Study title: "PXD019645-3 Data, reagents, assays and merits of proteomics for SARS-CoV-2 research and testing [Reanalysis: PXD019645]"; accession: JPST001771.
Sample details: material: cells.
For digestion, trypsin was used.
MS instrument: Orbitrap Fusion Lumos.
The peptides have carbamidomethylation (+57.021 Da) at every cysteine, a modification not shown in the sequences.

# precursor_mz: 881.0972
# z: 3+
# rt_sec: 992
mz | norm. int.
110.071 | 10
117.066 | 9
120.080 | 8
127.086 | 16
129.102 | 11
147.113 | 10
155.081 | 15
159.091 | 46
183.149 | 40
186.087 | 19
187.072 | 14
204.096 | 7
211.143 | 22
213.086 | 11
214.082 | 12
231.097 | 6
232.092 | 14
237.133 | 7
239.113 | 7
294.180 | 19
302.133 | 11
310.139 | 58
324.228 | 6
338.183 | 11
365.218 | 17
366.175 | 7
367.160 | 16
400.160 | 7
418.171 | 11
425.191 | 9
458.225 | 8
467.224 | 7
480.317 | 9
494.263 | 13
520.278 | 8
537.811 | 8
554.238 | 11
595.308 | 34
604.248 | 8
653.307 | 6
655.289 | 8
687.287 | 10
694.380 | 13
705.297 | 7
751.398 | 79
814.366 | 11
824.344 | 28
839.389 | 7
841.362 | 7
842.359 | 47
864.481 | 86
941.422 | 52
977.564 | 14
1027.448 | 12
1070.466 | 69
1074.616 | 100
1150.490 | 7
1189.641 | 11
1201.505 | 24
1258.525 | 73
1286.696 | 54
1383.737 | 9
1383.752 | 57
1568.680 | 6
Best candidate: ASSW(ox)WAHVEMGPPDPILGVTEAFK, tentative, 50% or ASSWW(ox)AHVEMGPPDPILGVTEAFK, tentative, 50%
Same sequence; the site is what is uncertain.
Ion assignments, assuming the first: y1 +K 147.11; y2 +F 294.18; y3 +A 365.22; y4 +E 494.26; y5 +T 595.31; y6 +V 694.38; y7 +G 751.40; y8 +L 864.48; y9 +I 977.56; y10 +P 1074.62; y10^2 537.81; y11 +D 1189.64; y12 +P 1286.70; y13 +P 1383.75; b6 705.30; b7 +H 842.36; b8 +V 941.42; b9 +E 1070.47; b10 +M 1201.51; b11 +G 1258.53; y1-H2O 129.10; b6-H2O 687.29; b7-H2O 824.34; a7 814.37; int(GP-CO) 127.09; int(GP) 155.08; int(PI-CO) 183.15; int(PI) 211.14; int(PD) 213.09; int(TE) 231.10; int(HV) 237.13; int(TEA) 302.13; int(PPD) 310.14; int(PIL) 324.23; int(HVE) 366.18; int(GPPD) 367.16; int(PILGV) 480.32; int(PPDPI) 520.28; imm(H) 110.07; imm(F) 120.08; imm(W) 159.09